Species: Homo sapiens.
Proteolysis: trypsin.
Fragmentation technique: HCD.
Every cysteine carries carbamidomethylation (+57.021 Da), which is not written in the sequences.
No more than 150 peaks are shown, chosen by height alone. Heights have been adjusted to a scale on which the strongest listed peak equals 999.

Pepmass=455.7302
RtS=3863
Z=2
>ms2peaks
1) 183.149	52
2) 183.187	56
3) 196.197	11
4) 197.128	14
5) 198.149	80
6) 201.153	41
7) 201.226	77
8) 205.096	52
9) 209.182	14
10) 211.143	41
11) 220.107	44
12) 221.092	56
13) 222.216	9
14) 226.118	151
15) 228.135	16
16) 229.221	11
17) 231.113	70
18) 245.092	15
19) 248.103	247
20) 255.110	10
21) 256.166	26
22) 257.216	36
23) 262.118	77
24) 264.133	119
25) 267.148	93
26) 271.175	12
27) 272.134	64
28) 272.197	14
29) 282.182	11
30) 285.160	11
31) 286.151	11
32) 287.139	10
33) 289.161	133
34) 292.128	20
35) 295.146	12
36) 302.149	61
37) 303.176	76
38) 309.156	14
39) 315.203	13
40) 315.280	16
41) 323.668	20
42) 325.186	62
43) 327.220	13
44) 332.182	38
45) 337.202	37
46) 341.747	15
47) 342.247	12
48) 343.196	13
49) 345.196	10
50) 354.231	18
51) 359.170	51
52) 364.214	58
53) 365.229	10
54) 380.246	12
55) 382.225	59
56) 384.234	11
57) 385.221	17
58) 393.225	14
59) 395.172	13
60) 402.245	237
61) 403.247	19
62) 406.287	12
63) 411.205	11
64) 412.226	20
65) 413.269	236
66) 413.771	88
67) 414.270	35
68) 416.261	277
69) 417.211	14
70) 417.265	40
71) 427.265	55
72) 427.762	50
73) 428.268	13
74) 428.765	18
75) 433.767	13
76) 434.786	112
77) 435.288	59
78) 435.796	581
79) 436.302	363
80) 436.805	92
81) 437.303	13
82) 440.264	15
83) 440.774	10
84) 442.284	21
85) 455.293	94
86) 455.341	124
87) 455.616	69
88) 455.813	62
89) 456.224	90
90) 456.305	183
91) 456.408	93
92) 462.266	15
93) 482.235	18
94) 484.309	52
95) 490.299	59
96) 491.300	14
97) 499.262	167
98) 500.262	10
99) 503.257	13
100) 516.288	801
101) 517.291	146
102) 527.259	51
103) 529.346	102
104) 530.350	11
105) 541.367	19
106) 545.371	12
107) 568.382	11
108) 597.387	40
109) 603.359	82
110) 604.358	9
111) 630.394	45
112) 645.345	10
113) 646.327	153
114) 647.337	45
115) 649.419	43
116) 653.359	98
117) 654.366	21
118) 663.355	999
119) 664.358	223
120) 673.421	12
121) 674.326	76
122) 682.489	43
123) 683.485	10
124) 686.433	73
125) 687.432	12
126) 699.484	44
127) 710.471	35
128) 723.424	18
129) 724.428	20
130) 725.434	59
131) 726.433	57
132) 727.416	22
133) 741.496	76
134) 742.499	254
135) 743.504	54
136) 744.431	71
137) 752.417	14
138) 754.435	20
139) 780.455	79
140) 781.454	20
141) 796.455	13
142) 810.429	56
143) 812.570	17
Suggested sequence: (carb)-GFFNLNR
How sure: very strong, 99%
Modified residues: carbamylation on the N-terminus
Precursor error: +0.2 ppm
Protein match: Unconventional myosin-XVIIIa (MYO18A, Q92614)
Observed mass: 909.446 Da
Order not fixed by the main ion series: N6-R7
Peak annotations:
* 220.11 = a2
* 248.10 = b2
* 272.13 = y2-NH3
* 289.16 = y2
* 323.67 = y5-NH3++
* 332.18 = y5++
* 384.23 = y3-H2O
* 385.22 = y3-NH3
* 395.17 = b3
* 402.25 = y3
* 403.25 = y3 iso1
* 499.26 = y4-NH3
* 500.26 = y4-NH3 iso1
* 516.29 = y4
* 517.29 = y4 iso1
* 646.33 = y5-NH3
* 663.36 = y5
* 664.36 = y5 iso1
* 810.43 = y6